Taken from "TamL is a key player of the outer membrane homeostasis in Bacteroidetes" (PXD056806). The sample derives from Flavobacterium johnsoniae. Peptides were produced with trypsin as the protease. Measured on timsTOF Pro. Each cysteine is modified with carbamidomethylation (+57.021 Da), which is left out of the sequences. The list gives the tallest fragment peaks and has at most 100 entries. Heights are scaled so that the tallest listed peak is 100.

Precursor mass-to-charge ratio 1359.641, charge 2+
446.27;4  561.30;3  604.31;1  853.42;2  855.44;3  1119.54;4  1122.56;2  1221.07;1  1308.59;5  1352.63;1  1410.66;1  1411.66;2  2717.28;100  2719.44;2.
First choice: LYAQQWTEVQYPQETQYDLTGR with an M+1 precursor (confidence 35%); LYAQQWTEVQYPQ[+0.9840]ETQYDLTGR (confidence 25%); LYAQQWTEVQYPQETQ[+0.9840]YDLTGR (confidence 25%); other (confidence 15%)
Protein: RagB/SusD domain protein (Fjoh_0404, A5FMX2) | Taxon: Flavobacterium johnsoniae | Neutral mass: 2717.267 Da (M+1 peak)
Marked peaks (best match): 446.27 (y4+), 561.30 (y5+), 1221.07 (y20++), 604.31 (b5+), 1119.54 (b9+), 1410.66 (b11+), 2717.28 (precursor+), 1411.66 (b11+ isotope)